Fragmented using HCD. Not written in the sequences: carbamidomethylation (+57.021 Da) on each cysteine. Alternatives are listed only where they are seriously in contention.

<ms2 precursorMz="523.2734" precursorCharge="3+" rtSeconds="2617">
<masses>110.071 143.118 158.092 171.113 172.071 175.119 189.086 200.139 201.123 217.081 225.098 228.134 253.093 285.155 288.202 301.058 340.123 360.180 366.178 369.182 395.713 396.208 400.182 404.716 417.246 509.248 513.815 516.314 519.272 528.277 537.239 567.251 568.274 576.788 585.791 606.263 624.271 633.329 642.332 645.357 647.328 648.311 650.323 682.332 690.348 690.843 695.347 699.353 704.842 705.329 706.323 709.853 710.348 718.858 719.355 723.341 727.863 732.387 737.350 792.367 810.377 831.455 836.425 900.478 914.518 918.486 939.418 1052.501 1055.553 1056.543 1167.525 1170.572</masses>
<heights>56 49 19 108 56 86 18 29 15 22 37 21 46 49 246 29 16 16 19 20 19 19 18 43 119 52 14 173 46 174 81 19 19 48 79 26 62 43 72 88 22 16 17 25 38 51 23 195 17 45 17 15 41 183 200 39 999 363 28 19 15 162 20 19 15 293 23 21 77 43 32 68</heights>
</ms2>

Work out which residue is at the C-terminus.
R = arginine.

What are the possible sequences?
1. IGNLDHSVSEVELR	almost certain, 99%

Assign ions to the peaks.
mz,ion
727.863,y13^2+
732.387,y6
918.486,y8
288.202,y2
719.355,y13-18^2+ M+1
699.353,y12^2+
718.858,y13-18^2+
528.277,y9^2+
516.314,y4
831.455,y7
417.246,y3
171.113,b2
645.357,y5
175.119,y1
585.791,y10^2+
1055.553,y9
642.332,y11^2+
1170.572,y10
110.071,imm(H)
172.071,internal GN
690.843,y12-17^2+
285.155,b3
143.118,a2
576.788,y10-18^2+
519.272,y9-18^2+
253.093,internal DH
633.329,y11-18^2+
690.348,y12-18^2+
225.098,internal HS
200.139,internal NL-28
737.350,b7
217.081,internal SE
1052.501,b10
228.134,internal NL
369.182,b7^2+
836.425,b8
900.478,y8-18
158.092,y1-17
366.178,internal LDH
189.086,internal SE-28
400.182,internal GNLD
650.323,b6
360.180,b7-18^2+
340.123,internal DHS